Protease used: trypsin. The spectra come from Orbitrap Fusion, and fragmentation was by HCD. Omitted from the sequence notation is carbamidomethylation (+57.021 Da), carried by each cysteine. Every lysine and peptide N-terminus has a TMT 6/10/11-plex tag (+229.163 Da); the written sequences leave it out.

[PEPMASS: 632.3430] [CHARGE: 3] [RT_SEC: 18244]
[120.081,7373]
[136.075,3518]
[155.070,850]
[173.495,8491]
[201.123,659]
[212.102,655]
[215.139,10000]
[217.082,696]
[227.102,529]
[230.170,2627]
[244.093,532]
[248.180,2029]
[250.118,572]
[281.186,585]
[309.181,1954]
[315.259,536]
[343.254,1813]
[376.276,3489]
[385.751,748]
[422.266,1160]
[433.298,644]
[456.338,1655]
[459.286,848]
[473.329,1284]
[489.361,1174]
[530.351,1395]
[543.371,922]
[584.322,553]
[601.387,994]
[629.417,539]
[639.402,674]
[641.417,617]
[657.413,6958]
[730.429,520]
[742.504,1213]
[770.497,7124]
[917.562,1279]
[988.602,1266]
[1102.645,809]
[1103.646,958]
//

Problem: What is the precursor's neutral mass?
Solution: Multiplying (m/z − 1.00728) by 3 gives a neutral mass of 1894.007 Da.

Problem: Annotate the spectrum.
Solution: 215.14 y2 | 120.08 imm(F) | 770.50 b5 | 657.41 b4 | 136.08 imm(Y) | 230.17 tag ion | 343.25 b1 | 456.34 b2 | 917.56 b6 | 988.60 b7 | 742.50 a5 | 1103.65 b8 iso1 | 543.37 b3 | 1102.65 b8 | 217.08 int DT | 639.40 b4-H2O | 201.12 int LS | 629.42 a4 | 315.26 a1 | 244.09 int GAD

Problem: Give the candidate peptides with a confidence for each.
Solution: {"LLSNLFANYAGADTPV": "99%"}

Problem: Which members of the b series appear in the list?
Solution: b1, b2, b3, b4, b5, b6, b7 and b8.

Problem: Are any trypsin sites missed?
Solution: It has none.

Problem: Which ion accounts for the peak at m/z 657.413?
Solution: At m/z 657.413: b4, corresponding to the first 4 residues (LLSN), charge 1+.